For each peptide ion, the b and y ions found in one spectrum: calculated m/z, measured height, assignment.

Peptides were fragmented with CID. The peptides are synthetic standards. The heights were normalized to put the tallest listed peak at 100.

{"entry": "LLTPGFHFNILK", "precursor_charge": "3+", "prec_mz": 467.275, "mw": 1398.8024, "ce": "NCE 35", "peak_mz": [147.113,187.144,227.175,244.166,260.197,328.223,373.281,386.229,425.276,457.250,459.763,482.297,487.324,488.274,514.272,536.801,570.814,587.324,627.356,629.366,643.866,771.451,918.520,975.541,1027.536,1072.594,1140.620], "ab": [1,1,9,1,1,3,1,32,1,1,1,1,1,3,1,16,1,100,1,1,4,1,1,1,1,1,1], "label": ["y1","y3++","b2","y4++","y2","b3","y3","y6++","b4","b8++","y7++","b5","y4","y8++","b9++","y9++","b10++","y10++","b11++","b6","y11++","y6","y7","y8","b9","y9","b10"]}

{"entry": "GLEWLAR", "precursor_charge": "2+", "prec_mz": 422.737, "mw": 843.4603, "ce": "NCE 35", "peak_mz": [171.113,175.119,246.156,273.163,300.155,337.685,359.240,394.227,486.235,545.319,599.319,670.356,674.362,787.446], "ab": [50,15,51,1,29,44,37,4,17,94,30,12,100,1], "label": ["b2","y1","y2","y4++","b3","y5++","y3","y6++","b4","y4","b5","b6","y5","y6"]}

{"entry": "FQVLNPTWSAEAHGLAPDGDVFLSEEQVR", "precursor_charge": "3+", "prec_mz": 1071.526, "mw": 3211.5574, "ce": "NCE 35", "peak_mz": [374.185,375.203,402.246,488.287,504.261,531.289,553.796,602.330,611.309,660.331,697.333,699.382,741.362,745.860,747.363,781.378,800.430,826.415,837.920,860.447,861.934,866.431,910.460,970.479,986.509,996.484,1007.516,1035.000,1103.532,1106.584,1114.035,1144.579,1177.066,1207.075,1221.611,1233.608,1273.621,1277.124,1278.632,1306.125,1341.645,1344.658,1363.146,1393.659,1419.688,1469.223,1470.196,1481.717,1490.712,1538.739,1561.749,1651.823,1674.833,1722.860,1731.855,1819.913,1868.914], "ab": [1,7,1,3,1,1,1,7,1,2,1,1,1,17,9,9,1,3,1,5,4,3,2,4,3,2,10,2,4,4,11,1,2,2,1,3,1,1,7,100,1,2,51,2,44,41,40,1,12,1,4,1,1,4,1,1,1], "label": ["y6++","b3","y3","b4","y8++","y4","y9++","b5","y10++","y5","y12++","b6","b13++","y13++","y6","y14++","b7","b15++","y15++","y7","b16++","y16++","b17++","y18++","b8","b19++","y8","y19++","b21++","y9","y21++","b10","b22++","y22++","y10","b23++","b11","b24++","y11","y24++","b25++","b12","y25++","y12","y26++","y27++","b27++","b13","y13","b14","y14","b15","y15","b16","y16","b17","y17"]}

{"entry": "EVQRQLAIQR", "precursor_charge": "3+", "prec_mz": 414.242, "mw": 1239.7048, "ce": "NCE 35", "peak_mz": [152.092,175.119,208.634,229.118,244.153,257.143,300.695,303.178,321.172,357.177,364.724,377.714,416.262,442.775,469.775,487.299,506.804,513.278,533.804,556.338,600.383,641.337,728.441,754.421,825.458], "ab": [1,9,6,1,11,1,3,14,1,1,1,13,8,13,2,100,17,1,1,1,4,1,1,1,1], "label": ["y2++","y1","y3++","b2","y4++","b4++","y5++","y2","b5++","b3","y6++","b6++","y3","y7++","b8++","y4","y8++","b4","b9++","y9++","y5","b5","y6","b6","b7"]}

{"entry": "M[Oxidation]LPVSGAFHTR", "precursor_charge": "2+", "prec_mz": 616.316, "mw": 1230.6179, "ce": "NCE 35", "peak_mz": [175.119,261.127,276.167,316.169,358.180,388.196,413.226,457.248,486.257,544.280,560.294,601.301,631.331,672.339,688.353,775.385,819.407,874.453,956.466,971.506,1057.514,1084.590], "ab": [2,13,4,1,3,5,6,5,94,7,12,11,5,4,14,25,2,6,5,100,3,3], "label": ["y1","b2","y2","y5++","b3","y7++","y3","b4","y9++","b5","y4","b6","y5","b7","y6","y7","b8","y8","b9","y9","b10","y10"]}

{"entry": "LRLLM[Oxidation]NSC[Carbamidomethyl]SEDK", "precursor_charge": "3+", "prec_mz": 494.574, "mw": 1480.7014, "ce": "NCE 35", "peak_mz": [147.113,192.142,196.095,239.611,248.684,262.140,270.192,319.626,322.202,363.142,379.223,383.277,391.182,420.164,422.739,478.214,496.361,502.754,546.270,550.223,606.765,610.792,638.245,643.396,668.305,684.816,725.277,757.439,839.320,844.471,986.355,1004.502], "ab": [3,1,1,1,1,21,5,4,44,8,18,6,8,8,100,35,6,8,5,2,8,8,77,15,14,3,16,9,24,3,1,1], "label": ["y1","b3++","y3++","y4++","b4++","y2","b2","y5++","b5++","y6++","b6++","b3","y3","y7++","b7++","y4","b4","b8++","b9++","y9++","y10++","b10++","y5","b5","b11++","y11++","y6","b6","y7","b7","y8","b8"]}